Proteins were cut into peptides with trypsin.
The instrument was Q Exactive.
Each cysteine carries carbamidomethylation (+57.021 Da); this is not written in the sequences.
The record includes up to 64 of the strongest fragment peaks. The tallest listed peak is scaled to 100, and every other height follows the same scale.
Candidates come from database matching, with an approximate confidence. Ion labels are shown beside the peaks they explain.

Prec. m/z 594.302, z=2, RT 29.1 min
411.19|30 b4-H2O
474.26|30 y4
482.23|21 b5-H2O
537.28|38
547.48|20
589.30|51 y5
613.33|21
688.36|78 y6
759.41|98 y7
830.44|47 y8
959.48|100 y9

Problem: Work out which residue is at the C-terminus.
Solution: R (arginine).

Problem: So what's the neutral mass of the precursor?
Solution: Multiplying (m/z − 1.00728) by 2 gives a neutral mass of 1186.589 Da.

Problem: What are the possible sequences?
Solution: EVEAAVDADLR (prob. 0.99)

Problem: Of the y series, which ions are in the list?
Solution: y4, y5, y6, y7, y8 and y9.

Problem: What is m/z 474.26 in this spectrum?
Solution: The peak at m/z 474.26 belongs to y4, i.e. the last 4 residues (ADLR), charge 1+.

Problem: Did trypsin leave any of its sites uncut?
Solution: None present.